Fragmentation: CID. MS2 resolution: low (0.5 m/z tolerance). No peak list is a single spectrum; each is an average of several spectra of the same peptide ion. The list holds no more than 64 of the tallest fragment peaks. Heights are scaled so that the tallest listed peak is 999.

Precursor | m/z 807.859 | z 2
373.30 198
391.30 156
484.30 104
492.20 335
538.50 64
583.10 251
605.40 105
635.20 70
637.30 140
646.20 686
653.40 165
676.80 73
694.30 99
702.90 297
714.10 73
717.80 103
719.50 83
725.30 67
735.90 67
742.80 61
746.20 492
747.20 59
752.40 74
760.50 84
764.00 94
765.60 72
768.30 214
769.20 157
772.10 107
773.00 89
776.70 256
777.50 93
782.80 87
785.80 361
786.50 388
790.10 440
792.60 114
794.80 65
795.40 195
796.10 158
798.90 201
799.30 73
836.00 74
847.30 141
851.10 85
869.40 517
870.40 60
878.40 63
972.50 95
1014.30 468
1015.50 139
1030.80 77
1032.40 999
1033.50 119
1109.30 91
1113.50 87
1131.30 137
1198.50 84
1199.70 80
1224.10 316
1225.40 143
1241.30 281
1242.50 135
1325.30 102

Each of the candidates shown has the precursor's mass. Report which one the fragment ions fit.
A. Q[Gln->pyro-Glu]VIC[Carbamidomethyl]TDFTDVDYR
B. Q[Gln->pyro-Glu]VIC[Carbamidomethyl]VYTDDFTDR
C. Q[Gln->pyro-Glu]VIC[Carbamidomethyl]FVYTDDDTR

B; Q[Gln->pyro-Glu]VIC[Carbamidomethyl]VYTDDFTDR. The counts of b and y ions that match are 8 for A, 16 for B and 8 for C.

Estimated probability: 99%
Peaks accounted for: {"391.30": "y3", "484.30": "b4", "583.10": "b5", "635.20": "y5-H2O", "646.20": "y10^2+", "653.40": "y5", "702.90": "y11^2+", "746.20": "b6", "747.20": "b6 isotope", "752.40": "y12^2+", "768.30": "y6", "798.90": "prec-H2O^2+", "847.30": "b7", "869.40": "y7", "870.40": "y7 isotope", "1032.40": "y8", "1033.50": "y8 isotope", "1113.50": "y9-H2O", "1131.30": "y9"}